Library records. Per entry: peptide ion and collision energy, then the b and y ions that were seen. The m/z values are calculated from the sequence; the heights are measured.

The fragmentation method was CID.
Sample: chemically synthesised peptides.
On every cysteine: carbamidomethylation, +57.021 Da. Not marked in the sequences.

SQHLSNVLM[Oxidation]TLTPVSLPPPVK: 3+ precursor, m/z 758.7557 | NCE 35
1438.736	0.002 <b13>
1395.792	0.005 <y13>
1341.683	0.119 <b12>
1248.756	0.029 <y12>
1240.635	0.079 <b11>
1147.708	0.027 <y11>
1127.551	0.026 <b10>
1064.577	0.230 <b20^2+>
1034.625	0.455 <y10>
1026.504	0.073 <b9>
1015.043	0.084 <b19^2+>
966.517	0.050 <b18^2+>
961.555	0.057 <y18^2+>
933.577	0.783 <y9>
917.990	0.120 <b17^2+>
879.468	0.081 <b8>
869.464	0.480 <b16^2+>
861.497	0.127 <y16^2+>
836.524	0.048 <y8>
812.922	0.186 <b15^2+>
804.476	0.088 <y15^2+>
769.406	0.104 <b14^2+>
766.384	0.028 <b7>
737.456	0.517 <y7>
719.872	0.120 <b13^2+>
698.399	0.096 <y13^2+>
671.345	1.000 <b12^2+>
667.316	0.070 <b6>
650.424	0.146 <y6>
620.821	0.427 <b11^2+>
574.358	0.037 <y11^2+>
564.279	0.174 <b10^2+>
553.273	0.063 <b5>
537.340	0.442 <y5>
517.816	0.248 <y10^2+>
467.292	0.318 <y9^2+>
466.241	0.036 <b4>
440.287	0.037 <y4>
440.238	0.037 <b8^2+>
418.766	0.005 <y8^2+>
369.231	0.027 <y7^2+>
353.157	0.023 <b3>
343.234	0.037 <y3>
334.162	0.017 <b6^2+>
277.140	0.010 <b5^2+>
269.173	0.015 <y5^2+>
246.181	0.011 <y2>
216.098	0.001 <b2>

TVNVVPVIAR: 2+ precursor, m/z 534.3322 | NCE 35
893.545	0.007 <b9>
867.541	0.796 <y8>
822.508	0.012 <b8>
753.498	0.127 <y7>
709.424	0.013 <b7>
654.430	0.663 <y6>
610.356	0.005 <b6>
555.361	1.000 <y5>
513.303	0.444 <b5>
483.808	0.009 <y9^2+>
458.309	0.008 <y4>
434.274	0.214 <y8^2+>
414.235	0.329 <b4>
377.253	0.003 <y7^2+>
359.240	0.012 <y3>
327.719	0.008 <y6^2+>
315.166	0.113 <b3>
278.184	0.004 <y5^2+>
246.156	0.016 <y2>
201.123	0.146 <b2>
175.119	0.006 <y1>

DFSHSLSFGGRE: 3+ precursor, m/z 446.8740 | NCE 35
1076.512	0.001 <y10>
989.480	0.001 <y9>
978.432	0.001 <b9>
921.410	0.013 <b8>
852.421	0.007 <y8>
774.342	0.243 <b7>
765.389	0.004 <y7>
687.310	0.157 <b6>
652.305	0.172 <y6>
612.294	0.013 <y11^2+>
596.281	0.059 <b11^2+>
574.226	0.019 <b5>
565.273	0.336 <y5>
538.760	0.479 <y10^2+>
518.230	0.011 <b10^2+>
495.244	0.013 <y9^2+>
489.719	0.112 <b9^2+>
487.194	0.014 <b4>
461.209	0.221 <b8^2+>
426.714	0.011 <y8^2+>
418.204	1.000 <y4>
387.674	0.397 <b7^2+>
383.198	0.018 <y7^2+>
361.183	0.203 <y3>
350.135	0.014 <b3>
344.158	0.181 <b6^2+>
326.656	0.209 <y6^2+>
304.162	0.011 <y2>
283.140	0.554 <y5^2+>
263.103	0.135 <b2>
244.100	0.010 <b4^2+>
209.606	0.042 <y4^2+>
181.095	0.004 <y3^2+>
148.060	0.031 <y1>

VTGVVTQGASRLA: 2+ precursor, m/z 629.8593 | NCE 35
1169.664	0.001 <b12>
1159.643	0.003 <y12>
1058.595	0.057 <y11>
1056.580	0.172 <b11>
1001.574	0.007 <y10>
902.505	0.198 <y9>
900.479	0.034 <b10>
813.446	0.080 <b9>
803.437	0.215 <y8>
742.409	0.021 <b8>
702.389	0.089 <y7>
685.388	0.091 <b7>
585.336	0.416 <b12^2+>
580.325	0.015 <y12^2+>
574.331	0.184 <y6>
557.329	0.022 <b6>
528.793	1.000 <b11^2+>
517.309	0.038 <y5>
501.291	0.005 <y10^2+>
456.282	0.077 <b5>
451.756	0.006 <y9^2+>
446.272	0.107 <y4>
402.222	0.003 <y8^2+>
359.240	0.056 <y3>
357.213	0.096 <b4>
351.698	0.002 <y7^2+>
287.669	0.001 <y6^2+>
258.145	0.019 <b3>
203.139	0.031 <y2>
201.123	0.016 <b2>

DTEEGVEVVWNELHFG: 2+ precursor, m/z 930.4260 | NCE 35
1744.818	0.001 <y15>
1643.770	0.001 <y14>
1637.744	0.020 <b14>
1514.727	0.021 <y13>
1500.685	0.120 <b13>
1387.601	0.064 <b12>
1385.685	0.078 <y12>
1328.663	0.025 <y11>
1258.559	0.094 <b11>
1229.595	0.329 <y10>
1144.516	0.216 <b10>
1100.552	0.215 <y9>
1001.484	0.512 <y8>
958.436	0.356 <b9>
902.416	1.000 <y7>
892.910	0.103 <b15^2+>
872.912	0.047 <y15^2+>
859.368	0.328 <b8>
822.389	0.059 <y14^2+>
819.376	0.220 <b14^2+>
760.300	0.126 <b7>
757.867	0.027 <y13^2+>
716.336	0.315 <y6>
693.346	0.013 <y12^2+>
631.257	0.110 <b6>
615.301	0.006 <y10^2+>
602.293	0.089 <y5>
532.189	0.021 <b5>
501.246	0.007 <y8^2+>
475.167	0.030 <b4>
473.251	0.042 <y4>
360.167	0.100 <y3>
346.124	0.007 <b3>